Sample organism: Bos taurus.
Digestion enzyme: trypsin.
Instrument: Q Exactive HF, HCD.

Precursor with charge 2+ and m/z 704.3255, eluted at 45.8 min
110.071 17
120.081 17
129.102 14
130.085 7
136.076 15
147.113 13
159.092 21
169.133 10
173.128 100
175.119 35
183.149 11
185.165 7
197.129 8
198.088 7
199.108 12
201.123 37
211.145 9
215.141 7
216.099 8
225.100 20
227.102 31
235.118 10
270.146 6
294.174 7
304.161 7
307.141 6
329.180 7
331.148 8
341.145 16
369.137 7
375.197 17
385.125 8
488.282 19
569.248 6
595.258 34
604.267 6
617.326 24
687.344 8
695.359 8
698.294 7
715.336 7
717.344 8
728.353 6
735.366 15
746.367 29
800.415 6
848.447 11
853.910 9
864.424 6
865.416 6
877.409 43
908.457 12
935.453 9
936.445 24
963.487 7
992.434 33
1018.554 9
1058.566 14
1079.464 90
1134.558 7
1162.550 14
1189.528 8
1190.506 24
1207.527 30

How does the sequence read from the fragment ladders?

The precursor's neutral mass is 1406.636 Da, given m/z 704.3255 and charge 2+.

y ions, from the C-terminus, starting at water plus a proton (19.018):
y1 175.119: +156.101 = R
y2 304.161: +129.042 = E
y3 375.197: +71.036 = A
y4 488.282: +113.085 = L/I
y5 617.326: +129.044 = E
y6 746.367: +129.041 = E
y7 877.409: +131.042 = M
y8 992.434: +115.025 = D
y9 1079.464: +87.030 = S
y10 1207.527: +128.063 = Q
Whole peptide (MH+) minus the last y ion: 200.12 = possibly L/I + S, or T + V (order not shown)

b series from the N-terminal end, starting value H+ (1.007):
b2 201.123: +200.116 = possibly L/I + S, or T + V (order not shown)
b3 329.180: +128.057 = Q

Reading, N- to C-terminus: [200.116 Da]QSDMEELAER (unresolved stretches are given as masses). Mass does not tell L from I, so L stands for either.

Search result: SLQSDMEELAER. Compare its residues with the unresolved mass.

- SL: calculated 200.116, observed 200.116
The whole peptide comes to 1406.635 Da, against 1406.636 measured.

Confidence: confident
Annotation: y1 (175.119), y2 (304.161), y3 (375.197), y4 (488.282), y5 (617.326), y6 (746.367), y7 (877.409), y8 (992.434), y9 (1079.464), y10 (1207.527), y10++ (604.267), b2 (201.123), b3 (329.180), y6-H2O (728.353), y10-NH3 (1190.506), y10-H2O++ (595.258), a2 (173.128), QS-H2O internal (198.088), QS internal (216.099)